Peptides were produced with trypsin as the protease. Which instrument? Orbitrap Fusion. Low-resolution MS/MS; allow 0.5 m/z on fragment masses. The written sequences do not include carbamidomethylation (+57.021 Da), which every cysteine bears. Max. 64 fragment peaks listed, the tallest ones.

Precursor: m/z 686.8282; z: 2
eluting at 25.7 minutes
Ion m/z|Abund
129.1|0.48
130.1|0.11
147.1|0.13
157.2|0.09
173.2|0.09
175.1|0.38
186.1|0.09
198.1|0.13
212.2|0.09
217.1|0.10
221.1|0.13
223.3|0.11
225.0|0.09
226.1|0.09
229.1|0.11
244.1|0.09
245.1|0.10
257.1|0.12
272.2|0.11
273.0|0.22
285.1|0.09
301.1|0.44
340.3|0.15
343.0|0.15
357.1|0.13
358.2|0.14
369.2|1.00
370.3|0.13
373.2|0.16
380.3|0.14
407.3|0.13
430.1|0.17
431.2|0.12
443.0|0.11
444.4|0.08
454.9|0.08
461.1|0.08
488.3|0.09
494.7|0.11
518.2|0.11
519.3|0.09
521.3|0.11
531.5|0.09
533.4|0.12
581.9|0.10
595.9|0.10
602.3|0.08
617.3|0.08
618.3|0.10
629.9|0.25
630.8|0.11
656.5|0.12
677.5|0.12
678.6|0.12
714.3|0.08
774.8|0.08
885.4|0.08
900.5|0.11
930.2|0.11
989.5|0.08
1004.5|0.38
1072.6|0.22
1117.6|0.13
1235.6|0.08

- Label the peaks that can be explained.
  175.1	y1+
272.2	y2+
369.2	y3+
714.3	y6+
1072.6	y10+
1235.6	y11+
618.3	y11++
301.1	b2+
358.2	b3+
1004.5	b9+
157.2	y1-H2O+
518.2	a5+
370.3	y3+ M+1

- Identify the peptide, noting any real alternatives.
  HYGSTLTEDPPR
Estimated confidence: confident
Competing matches: none close

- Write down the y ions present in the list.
  y1, y2, y3, y6, y10 and y11.

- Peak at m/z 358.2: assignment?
  Ion: b3+. m/z: 358.2. Corresponds to the first 3 residues (HYG), charge 1+.

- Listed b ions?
  b2, b3 and b9.

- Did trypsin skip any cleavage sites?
  No missed cleavages.